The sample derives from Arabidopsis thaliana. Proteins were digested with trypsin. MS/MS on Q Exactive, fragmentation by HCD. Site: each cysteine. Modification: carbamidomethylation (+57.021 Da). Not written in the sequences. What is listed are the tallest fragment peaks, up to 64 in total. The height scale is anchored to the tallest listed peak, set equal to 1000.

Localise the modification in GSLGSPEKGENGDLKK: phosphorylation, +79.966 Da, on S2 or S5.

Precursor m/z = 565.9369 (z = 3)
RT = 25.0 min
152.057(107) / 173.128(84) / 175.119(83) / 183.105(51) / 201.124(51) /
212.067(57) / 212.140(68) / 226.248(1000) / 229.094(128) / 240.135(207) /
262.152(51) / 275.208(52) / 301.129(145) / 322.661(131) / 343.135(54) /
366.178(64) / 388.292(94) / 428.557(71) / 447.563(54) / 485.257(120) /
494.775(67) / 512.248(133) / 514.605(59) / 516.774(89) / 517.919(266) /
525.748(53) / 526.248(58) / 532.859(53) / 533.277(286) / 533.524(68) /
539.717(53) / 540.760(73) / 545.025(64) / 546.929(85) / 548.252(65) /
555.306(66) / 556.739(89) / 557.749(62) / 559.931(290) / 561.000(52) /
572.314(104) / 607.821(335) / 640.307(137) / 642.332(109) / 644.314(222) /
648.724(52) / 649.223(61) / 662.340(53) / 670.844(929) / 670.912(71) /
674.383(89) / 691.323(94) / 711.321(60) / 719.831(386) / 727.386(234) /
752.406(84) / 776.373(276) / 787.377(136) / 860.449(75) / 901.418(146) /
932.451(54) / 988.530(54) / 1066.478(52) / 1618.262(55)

The modification is on S5: GSLGS[+79.9663]PEKGENGDLKK. Putting the modification on S5 matches y(12)++ at 691.323, y(13)++ at 719.831 and y(14)++ at 776.373; putting it on S2 does not.

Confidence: high
Identified fragments: internal-SL-CO (173.128) | internal-SL (201.124) | b(3)-H2O+ (240.135) | y(2)+ (275.208) | y(3)+ (388.292) | y(9)++ (494.775) | y(14)+++ (517.919) | parent-H3PO4+++ (533.277) | y(15)+++ (546.929) | b(12)-H3PO4++ (548.252) | parent-H2O+++ (559.931) | y(11)++ (607.821) | y(12)-H3PO4++ (642.332) | y(13)-H3PO4++ (670.844) | y(6)+ (674.383) | y(12)++ (691.323) | y(13)-NH3++ (711.321) | y(13)++ (719.831) | y(14)-H3PO4++ (727.386) | y(14)++ (776.373) | y(8)+ (860.449) | y(9)+ (988.530)